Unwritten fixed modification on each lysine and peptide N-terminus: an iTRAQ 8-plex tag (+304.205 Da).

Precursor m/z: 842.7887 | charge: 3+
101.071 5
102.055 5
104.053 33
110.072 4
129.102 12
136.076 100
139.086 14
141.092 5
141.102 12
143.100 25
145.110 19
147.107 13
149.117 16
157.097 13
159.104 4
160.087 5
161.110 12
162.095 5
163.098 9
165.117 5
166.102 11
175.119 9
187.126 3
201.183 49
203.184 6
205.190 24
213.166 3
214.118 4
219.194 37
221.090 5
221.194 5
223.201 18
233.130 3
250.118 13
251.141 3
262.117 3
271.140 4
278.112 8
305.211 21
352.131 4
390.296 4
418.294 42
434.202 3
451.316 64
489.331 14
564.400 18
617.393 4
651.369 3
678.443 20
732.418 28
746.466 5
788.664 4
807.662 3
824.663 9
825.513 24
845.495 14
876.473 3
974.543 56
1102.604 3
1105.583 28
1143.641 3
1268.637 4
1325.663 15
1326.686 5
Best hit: IAQDLEMYGVNYFNIK, probability 99%
PTMs: only the fixed ones
Chemical formula: C102[13C]14H180N26[15N]2O32S
Monoisotopic mass: 2525.3450 Da
Error: -0.3 ppm
Bonds covered: 14 of 15
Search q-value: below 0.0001
From protein: Moesin a (A0A3Q1E9R6)
Position in protein: 194-209
Species: Acanthochromis polyacanthus
Residues whose order the peaks leave open: N11-Y12
Peak identities: 136.076 immonium Y, 451.316 y1, 974.543 b6, 418.294 b1, 104.053 immonium M, 1105.583 b7, 732.418 b4, 825.513 y4, 305.211 cleaved tag, 678.443 y3, 564.400 y2, 1325.663 b9, 845.495 b5, 489.331 b2, 250.118 int. NY-CO, 157.097 int. GV, 129.102 int. GV-CO, 278.112 int. NY, 102.055 immonium E, 221.090 int. YG, 101.071 immonium Q, 214.118 int. VN, 352.131 int. MYG, 617.393 b3, 390.296 a1, 271.140 int. GVN, 1268.637 b8, 1102.604 y6, 434.202 int. YGVN, 262.117 int. FN

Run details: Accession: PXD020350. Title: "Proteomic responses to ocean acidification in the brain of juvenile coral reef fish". Organism of origin: Acanthochromis polyacanthus. Sample conditions: material: whole brain; time: juvenile, 5 weeks old; extract: protein, tryptic peptides, SCX fractionated; mixed channels: control and elevated CO2 (short-term, long-term, inter-generational) for sensitive and tolerant parental phenotypes. The digest was prepared with trypsin. The mass spectrometer was Q Exactive HF.